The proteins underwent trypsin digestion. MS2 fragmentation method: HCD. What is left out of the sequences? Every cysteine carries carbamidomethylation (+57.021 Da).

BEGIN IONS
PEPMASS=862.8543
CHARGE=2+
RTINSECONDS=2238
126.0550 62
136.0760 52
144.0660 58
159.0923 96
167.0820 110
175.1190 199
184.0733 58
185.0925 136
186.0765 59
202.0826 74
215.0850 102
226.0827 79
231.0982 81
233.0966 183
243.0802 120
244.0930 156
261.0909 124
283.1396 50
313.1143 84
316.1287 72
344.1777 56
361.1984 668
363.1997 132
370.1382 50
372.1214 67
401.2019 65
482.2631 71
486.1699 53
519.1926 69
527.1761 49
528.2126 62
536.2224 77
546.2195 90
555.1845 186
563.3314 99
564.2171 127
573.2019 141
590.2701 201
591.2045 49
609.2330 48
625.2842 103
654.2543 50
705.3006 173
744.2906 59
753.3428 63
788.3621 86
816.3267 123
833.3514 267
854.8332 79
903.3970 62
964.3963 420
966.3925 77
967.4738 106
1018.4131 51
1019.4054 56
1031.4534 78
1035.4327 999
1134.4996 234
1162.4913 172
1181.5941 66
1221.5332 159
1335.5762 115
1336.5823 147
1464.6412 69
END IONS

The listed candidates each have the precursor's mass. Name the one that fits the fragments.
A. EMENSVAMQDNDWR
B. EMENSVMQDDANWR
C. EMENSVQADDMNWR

EMENSVAMQDNDWR, option A.

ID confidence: confident
What each peak is:
175.12  y1 +R
361.20  y2 +W
590.27  y4 +ND
705.30  y5 +D
833.35  y6 +Q
964.40  y7 +M
1035.43  y8 +A
1134.50  y9 +V
1221.53  y10 +S
1335.58  y11 +N
261.09  b2 +EM
591.20  b5 +ENS
816.33  y6-NH3
1018.41  y8-NH3
243.08  b2-H2O
372.12  b3-H2O
486.17  b4-H2O
573.20  b5-H2O
744.29  b7-NH3
233.10  a2
184.07  int NS-H2O
202.08  int NS
226.08  int EN-H2O
244.09  int EN
159.09  W immonium
1336.58  y11 13C